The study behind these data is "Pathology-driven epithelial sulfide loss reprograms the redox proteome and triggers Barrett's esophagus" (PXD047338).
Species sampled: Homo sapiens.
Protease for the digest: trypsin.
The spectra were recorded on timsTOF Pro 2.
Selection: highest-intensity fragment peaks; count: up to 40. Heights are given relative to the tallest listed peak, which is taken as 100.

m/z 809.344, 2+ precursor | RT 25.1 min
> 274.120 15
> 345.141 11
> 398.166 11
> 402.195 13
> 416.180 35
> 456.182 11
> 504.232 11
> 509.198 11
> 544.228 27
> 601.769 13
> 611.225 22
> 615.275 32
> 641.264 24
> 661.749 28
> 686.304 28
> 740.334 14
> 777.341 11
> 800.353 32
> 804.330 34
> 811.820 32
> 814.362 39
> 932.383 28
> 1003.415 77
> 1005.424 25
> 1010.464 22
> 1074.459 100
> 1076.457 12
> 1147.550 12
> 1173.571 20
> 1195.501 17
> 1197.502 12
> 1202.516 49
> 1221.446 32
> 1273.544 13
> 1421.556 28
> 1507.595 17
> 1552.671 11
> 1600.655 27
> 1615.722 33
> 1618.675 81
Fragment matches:
mz,ion
641.264,y5
804.330,y6
932.383,y7
1003.415,y8
1074.459,y9
1202.516,y10
601.769,y10²⁺
1273.544,y11
345.141,b4
416.180,b5
544.228,b6
615.275,b7
686.304,b8
814.362,b9
1195.501,b12
1010.464,y9-CH4SO
398.166,b5-H2O
800.353,precursor-H2O²⁺
Ranking:
#1 GTDAAQAAQYM[+15.9949]AM[+15.9949]EK - 99%
Calculated monoisotopic mass: 1616.6811 Da | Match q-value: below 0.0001 | Source protein: Sickle tail protein homolog (KIAA1217, Q5T5P2) | Location: 828-842 | Taxon: Homo sapiens | Order taken from the database: G1-A4, M11-A12, M13-K15